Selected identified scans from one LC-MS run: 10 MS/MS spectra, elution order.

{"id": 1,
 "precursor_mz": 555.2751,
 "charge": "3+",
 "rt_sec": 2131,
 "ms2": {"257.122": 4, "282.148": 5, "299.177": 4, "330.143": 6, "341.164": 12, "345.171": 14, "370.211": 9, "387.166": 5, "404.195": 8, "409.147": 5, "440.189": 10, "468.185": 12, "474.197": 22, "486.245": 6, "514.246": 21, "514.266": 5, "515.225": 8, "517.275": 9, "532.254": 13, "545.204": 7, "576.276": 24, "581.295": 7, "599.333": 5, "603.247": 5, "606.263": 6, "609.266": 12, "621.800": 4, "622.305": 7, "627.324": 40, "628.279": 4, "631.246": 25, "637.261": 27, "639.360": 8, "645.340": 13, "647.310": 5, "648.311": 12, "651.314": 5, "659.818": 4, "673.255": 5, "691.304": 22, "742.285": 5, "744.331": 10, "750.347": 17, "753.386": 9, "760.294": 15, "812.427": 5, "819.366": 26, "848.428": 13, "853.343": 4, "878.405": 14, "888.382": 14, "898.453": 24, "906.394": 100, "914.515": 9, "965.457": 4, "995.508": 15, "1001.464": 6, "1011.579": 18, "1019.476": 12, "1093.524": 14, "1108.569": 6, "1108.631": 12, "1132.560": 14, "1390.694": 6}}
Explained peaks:
576.276  y4
691.304  y5
819.366  y6
906.394  y7
1019.476  y8
1132.560  y9
404.195  b4
532.254  b5
645.340  b6
888.382  y7-H2O
1001.464  y8-H2O
621.800  y10-H2O^2+
622.305  y10-NH3^2+
330.143  b3-NH3
387.166  b4-NH3
514.246  b5-H2O
515.225  b5-NH3
627.324  b6-H2O
750.347  b13-H2O^2+
257.122  int AGQ
370.211  int AGQL
468.185  int SQDH
Best candidate: QFAGQLISQDHYEK
Est. probability: 0.99
Runners-up: none
Molecular formula: C74H110N20O24
Precursor error: +2.0 ppm
Neutral mass: 1662.803 Da

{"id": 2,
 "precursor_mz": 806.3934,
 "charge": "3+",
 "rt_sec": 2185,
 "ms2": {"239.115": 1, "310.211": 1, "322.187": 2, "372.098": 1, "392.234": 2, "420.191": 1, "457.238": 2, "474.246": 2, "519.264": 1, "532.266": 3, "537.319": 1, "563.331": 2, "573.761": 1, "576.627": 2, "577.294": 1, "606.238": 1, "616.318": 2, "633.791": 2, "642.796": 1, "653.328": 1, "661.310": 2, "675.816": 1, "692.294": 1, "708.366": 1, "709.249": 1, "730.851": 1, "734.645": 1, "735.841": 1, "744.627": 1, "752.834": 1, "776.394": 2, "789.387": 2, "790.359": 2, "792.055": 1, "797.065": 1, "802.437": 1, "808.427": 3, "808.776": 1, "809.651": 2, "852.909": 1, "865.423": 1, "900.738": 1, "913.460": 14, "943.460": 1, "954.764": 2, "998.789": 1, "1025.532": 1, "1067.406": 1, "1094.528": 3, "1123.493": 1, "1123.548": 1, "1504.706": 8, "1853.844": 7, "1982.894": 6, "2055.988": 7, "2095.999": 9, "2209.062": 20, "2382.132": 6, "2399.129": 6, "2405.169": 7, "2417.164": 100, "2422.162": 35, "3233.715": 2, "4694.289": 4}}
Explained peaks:
532.266  y4
913.460  y8
457.238  y8^2+
1982.894  y16
2095.999  y17
2209.062  y18
322.187  b3
563.331  b5
1504.706  b12
943.460  b16^2+
2417.164  precursor
Best candidate: AHLLQYC(cam)NNFKDPGVQHYGR
Est. probability: 0.90
Runners-up: none
Molecular formula: C107H157N33O30S
Precursor error: +3.7 ppm
Neutral mass: 2416.158 Da

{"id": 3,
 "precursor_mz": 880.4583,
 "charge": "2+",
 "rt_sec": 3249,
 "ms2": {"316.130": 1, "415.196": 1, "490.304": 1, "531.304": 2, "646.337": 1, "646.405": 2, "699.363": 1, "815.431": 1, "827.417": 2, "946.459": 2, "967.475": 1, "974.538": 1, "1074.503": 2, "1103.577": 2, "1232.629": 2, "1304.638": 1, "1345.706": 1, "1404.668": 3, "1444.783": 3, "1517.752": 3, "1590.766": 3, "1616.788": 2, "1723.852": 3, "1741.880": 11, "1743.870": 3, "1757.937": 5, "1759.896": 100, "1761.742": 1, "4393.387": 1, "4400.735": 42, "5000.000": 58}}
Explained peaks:
490.304  y4
646.405  y5
974.538  y8
1103.577  y9
1232.629  y10
1345.706  y11
1444.783  y12
316.130  b2
415.196  b3
1759.896  precursor
Best candidate: EWVLEEQEARPFVK
Est. probability: 0.90
Runners-up: none
Molecular formula: C81H122N20O24
Precursor error: +4.5 ppm
Neutral mass: 1758.902 Da

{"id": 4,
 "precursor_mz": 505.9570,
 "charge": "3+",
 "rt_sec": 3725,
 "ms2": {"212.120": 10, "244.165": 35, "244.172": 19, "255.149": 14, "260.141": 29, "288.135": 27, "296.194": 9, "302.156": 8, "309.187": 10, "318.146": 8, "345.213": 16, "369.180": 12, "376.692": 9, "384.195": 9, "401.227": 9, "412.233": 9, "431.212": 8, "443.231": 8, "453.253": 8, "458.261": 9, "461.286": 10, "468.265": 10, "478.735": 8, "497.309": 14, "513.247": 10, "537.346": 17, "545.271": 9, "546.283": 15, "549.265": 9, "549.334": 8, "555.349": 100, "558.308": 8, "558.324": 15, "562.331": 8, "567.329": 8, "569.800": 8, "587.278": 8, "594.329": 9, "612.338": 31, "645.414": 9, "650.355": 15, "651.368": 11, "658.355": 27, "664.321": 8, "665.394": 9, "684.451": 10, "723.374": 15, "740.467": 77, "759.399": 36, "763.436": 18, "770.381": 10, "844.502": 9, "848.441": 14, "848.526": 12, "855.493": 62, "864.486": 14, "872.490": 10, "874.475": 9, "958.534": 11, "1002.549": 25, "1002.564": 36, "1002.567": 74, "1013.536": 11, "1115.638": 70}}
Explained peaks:
244.165  y2
345.213  y3
555.349  y5
740.467  y7
855.493  y8
1002.564  y9
1115.638  y10
558.324  y10^2+
651.368  y11^2+
468.265  y12^3+
537.346  y5-H2O
Best candidate: ITWLFDGKPITPK
Est. probability: 0.99
Runners-up: none
Molecular formula: C74H114N16O18
Precursor error: -0.3 ppm
Neutral mass: 1514.849 Da

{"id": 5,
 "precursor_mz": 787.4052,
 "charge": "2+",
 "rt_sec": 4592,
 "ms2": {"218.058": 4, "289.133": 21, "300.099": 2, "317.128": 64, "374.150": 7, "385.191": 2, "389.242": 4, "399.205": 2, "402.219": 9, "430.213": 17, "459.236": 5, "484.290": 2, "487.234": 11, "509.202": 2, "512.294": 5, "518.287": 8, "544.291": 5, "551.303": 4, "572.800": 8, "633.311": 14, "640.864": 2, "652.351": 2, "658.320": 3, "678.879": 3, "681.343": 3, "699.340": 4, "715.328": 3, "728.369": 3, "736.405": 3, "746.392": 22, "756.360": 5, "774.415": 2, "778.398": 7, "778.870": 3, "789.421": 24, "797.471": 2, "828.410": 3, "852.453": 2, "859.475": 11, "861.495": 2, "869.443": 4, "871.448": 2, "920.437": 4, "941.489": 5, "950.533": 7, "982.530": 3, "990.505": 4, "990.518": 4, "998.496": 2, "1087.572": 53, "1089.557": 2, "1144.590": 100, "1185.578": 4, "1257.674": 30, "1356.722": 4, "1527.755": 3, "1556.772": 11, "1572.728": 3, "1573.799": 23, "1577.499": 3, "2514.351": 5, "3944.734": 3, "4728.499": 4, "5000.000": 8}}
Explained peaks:
389.242  y3
518.287  y4
633.311  y5
746.392  y6
859.475  y7
990.518  y8
1087.572  y9
544.291  y9^2+
1144.590  y10
572.800  y10^2+
1257.674  y11
1356.722  y12
678.879  y12^2+
218.058  b2
317.128  b3
430.213  b4
487.234  b5
715.328  b7
828.410  b8
941.489  b9
1185.578  b11
289.133  a3
402.219  a4
459.236  a5
778.398  precursor-H2O^2+
1573.799  precursor
399.205  int IGPM
699.340  int PMLIDE
Best candidate: C(cam)GVIGPMLIDEIEK
Est. probability: 0.99
Runners-up: none
Molecular formula: C68H116N16O22S2
Precursor error: +4.3 ppm
Neutral mass: 1572.796 Da

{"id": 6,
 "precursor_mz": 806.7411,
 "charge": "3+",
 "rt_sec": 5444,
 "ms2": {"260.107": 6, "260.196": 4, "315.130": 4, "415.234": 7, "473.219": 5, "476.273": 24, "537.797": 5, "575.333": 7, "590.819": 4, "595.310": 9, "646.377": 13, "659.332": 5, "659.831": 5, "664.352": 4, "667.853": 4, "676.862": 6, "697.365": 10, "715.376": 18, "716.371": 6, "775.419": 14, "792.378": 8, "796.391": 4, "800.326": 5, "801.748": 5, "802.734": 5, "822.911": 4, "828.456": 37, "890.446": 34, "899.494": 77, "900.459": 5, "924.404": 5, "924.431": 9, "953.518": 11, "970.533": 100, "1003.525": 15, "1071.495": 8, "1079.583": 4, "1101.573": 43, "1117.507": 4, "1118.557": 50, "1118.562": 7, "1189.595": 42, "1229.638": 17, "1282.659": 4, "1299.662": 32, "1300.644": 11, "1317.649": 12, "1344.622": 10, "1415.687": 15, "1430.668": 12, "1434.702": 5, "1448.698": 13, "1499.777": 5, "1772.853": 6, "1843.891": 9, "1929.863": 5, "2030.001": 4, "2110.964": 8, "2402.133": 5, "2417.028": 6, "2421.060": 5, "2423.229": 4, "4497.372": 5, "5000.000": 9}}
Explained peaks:
260.196  y2
476.273  y4
575.333  y5
646.377  y6
775.419  y7
890.446  y8
1003.525  y9
1118.557  y10
1189.595  y11
595.310  y11^2+
1317.649  y12
659.332  y12^2+
1448.698  y13
715.376  b6
828.456  b7
899.494  b8
970.533  b9
1101.573  b10
1229.638  b11
1415.687  b13
1772.853  b16
1843.891  b17
2030.001  b19
1299.662  y12-H2O
1430.668  y13-H2O
697.365  b6-H2O
953.518  b9-NH3
1282.659  b12-H2O
1071.495  b20-NH3^2+
260.107  int MQ
315.130  int QAD
659.831  y12^2+ isotope
Best candidate: RQLESTIAAMQADLDEAVSELK
Est. probability: 0.99
Runners-up: none
Molecular formula: C101H172N28O38S
Precursor error: -3.9 ppm
Neutral mass: 2417.201 Da

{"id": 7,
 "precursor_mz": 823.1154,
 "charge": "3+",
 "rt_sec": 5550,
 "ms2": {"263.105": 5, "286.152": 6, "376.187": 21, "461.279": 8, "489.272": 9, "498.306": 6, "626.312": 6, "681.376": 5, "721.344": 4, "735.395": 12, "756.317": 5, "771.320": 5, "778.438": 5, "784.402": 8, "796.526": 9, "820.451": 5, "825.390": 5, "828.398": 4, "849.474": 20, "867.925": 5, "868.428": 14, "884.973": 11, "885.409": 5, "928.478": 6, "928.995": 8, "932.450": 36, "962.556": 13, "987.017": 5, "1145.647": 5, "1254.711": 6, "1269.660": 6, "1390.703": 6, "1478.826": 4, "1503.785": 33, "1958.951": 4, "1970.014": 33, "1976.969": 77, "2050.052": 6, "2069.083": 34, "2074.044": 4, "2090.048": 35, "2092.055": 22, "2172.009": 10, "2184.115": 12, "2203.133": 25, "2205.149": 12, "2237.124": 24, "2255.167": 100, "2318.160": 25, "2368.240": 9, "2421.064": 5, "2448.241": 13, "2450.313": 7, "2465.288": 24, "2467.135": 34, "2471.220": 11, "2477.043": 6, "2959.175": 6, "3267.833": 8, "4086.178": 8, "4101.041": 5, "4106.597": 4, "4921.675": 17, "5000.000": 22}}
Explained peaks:
962.556  y8
820.451  y13^2+
884.973  y14^2+
928.478  y15^2+
1970.014  y16
2069.083  y17
2255.167  y18
2368.240  y19
498.306  b4
2237.124  y18-H2O
681.376  b6-H2O
1390.703  b11-H2O
Best candidate: VIWVNSEFYNRPEILTALFR
Est. probability: 0.90
Runners-up: none
Molecular formula: C117H175N29O30
Precursor error: +7.5 ppm
Neutral mass: 2466.324 Da

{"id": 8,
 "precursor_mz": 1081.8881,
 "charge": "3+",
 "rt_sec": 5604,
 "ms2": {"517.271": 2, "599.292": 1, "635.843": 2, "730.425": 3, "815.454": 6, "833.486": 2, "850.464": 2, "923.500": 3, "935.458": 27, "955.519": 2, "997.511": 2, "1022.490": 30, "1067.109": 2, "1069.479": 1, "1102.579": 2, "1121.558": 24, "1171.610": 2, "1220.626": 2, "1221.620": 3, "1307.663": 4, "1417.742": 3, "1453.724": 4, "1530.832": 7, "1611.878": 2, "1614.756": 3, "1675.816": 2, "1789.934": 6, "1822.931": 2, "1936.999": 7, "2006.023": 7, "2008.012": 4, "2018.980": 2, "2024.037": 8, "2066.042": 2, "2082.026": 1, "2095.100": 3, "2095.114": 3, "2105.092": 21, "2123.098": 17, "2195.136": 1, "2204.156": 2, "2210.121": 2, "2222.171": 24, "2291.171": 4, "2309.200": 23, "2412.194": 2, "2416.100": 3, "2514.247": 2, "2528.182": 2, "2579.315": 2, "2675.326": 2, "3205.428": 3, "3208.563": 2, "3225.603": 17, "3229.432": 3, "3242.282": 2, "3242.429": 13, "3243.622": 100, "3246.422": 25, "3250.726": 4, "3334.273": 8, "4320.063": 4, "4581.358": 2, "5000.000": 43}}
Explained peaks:
517.271  y4
935.458  y8
1022.490  y9
1121.558  y10
1220.626  y11
1307.663  y12
1614.756  y14
2514.247  y22
730.425  b6
1171.610  b10
635.843  b11^2+
1417.742  b12
1530.832  b13
815.454  b14^2+
1789.934  b15
1936.999  b16
2024.037  b17
2123.098  b18
2222.171  b19
2309.200  b20
1611.878  b14-H2O
2006.023  b17-H2O
2105.092  b18-H2O
2204.156  b19-H2O
1102.579  b19-H2O^2+
2291.171  b20-H2O
2095.100  a18
1221.620  y11 isotope
Best candidate: LRPLSYPQTDVFLVC(cam)FSVVSPSSFENVR
Est. probability: 0.99
Runners-up: none
Molecular formula: C148H227N37O43S
Precursor error: -0.3 ppm
Neutral mass: 3242.642 Da

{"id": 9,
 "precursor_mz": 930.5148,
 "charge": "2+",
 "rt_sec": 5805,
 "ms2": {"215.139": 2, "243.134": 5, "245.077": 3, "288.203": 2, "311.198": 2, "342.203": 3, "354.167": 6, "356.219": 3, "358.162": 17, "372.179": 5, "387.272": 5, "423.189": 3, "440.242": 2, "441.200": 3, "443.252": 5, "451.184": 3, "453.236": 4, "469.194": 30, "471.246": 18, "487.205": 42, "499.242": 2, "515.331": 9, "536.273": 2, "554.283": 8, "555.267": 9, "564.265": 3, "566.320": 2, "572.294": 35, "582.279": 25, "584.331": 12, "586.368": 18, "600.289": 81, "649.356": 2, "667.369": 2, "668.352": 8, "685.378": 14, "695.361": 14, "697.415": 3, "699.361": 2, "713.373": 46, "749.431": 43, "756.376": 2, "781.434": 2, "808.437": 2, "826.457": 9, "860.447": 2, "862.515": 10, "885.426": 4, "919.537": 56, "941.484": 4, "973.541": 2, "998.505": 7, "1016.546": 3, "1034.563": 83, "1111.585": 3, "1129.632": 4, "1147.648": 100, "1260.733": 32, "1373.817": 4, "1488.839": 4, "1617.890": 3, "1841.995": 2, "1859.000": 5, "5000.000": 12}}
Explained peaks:
288.203  y2
387.272  y3
515.331  y4
586.368  y5
749.431  y6
862.515  y7
919.537  y8
1034.563  y9
1147.648  y10
1260.733  y11
1373.817  y12
1488.839  y13
1617.890  y14
243.134  b2
372.179  b3
487.205  b4
600.289  b5
713.373  b6
826.457  b7
941.484  b8
998.505  b9
1111.585  b10
1016.546  y9-H2O
1129.632  y10-H2O
354.167  b3-H2O
469.194  b4-H2O
582.279  b5-H2O
695.361  b6-H2O
215.139  a2
572.294  a5
685.378  a6
245.077  int ED
342.203  int DLI
358.162  int LED
471.246  int LEDL
Best candidate: ELEDLIIDGIYAQVIR
Est. probability: 0.99
Runners-up: none
Molecular formula: C84H138N20O27
Precursor error: +5.9 ppm
Neutral mass: 1859.015 Da

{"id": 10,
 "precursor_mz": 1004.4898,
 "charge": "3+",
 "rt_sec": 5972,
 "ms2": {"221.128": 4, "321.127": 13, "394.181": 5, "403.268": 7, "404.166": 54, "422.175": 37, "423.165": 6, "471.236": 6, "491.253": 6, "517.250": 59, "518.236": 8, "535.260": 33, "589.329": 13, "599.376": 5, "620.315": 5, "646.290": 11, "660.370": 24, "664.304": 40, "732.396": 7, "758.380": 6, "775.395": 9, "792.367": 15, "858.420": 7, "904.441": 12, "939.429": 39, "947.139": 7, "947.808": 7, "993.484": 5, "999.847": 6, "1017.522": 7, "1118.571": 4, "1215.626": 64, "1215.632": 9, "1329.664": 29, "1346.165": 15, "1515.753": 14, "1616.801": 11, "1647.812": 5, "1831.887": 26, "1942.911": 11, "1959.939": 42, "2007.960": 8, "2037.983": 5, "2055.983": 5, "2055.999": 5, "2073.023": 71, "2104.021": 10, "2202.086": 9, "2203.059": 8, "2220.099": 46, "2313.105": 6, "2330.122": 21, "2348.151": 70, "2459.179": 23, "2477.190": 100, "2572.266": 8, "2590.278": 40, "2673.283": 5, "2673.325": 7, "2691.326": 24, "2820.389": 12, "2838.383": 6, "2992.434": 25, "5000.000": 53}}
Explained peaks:
403.268  y4
589.329  y6
660.370  y7
775.395  y8
904.441  y9
1017.522  y10
1118.571  y11
1215.626  y12
1329.664  y13
1515.753  y14
758.380  y14^2+
1616.801  y15
1831.887  y17
1959.939  y18
2073.023  y19
2220.099  y20
2348.151  y21
2477.190  y22
2590.278  y23
2691.326  y24
1346.165  y24^2+
2838.383  y25
321.127  b2
422.175  b3
535.260  b4
664.304  b5
792.367  b6
939.429  b7
1942.911  y18-NH3
2055.999  y19-NH3
2202.086  y20-H2O
2203.059  y20-NH3
2330.122  y21-H2O
2459.179  y22-H2O
2572.266  y23-H2O
2673.325  y24-H2O
2820.389  y25-H2O
404.166  b3-H2O
517.250  b4-H2O
646.290  b5-H2O
394.181  a3
491.253  int FTLE
Best candidate: (ac)-MFTLEQFLQNTTWNPTLEDAGEAGKK
Est. probability: 0.99
Runners-up: none
Molecular formula: C134H203N33O44S
Precursor error: +3.1 ppm
Neutral mass: 3010.448 Da

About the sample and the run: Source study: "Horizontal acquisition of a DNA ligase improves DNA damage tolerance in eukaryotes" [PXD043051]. The sample derives from Adineta vaga. Conditions of this sample: material: whole animal soluble protein extract. Protease for the digest: trypsin. For these measurements the instrument was timsTOF Pro.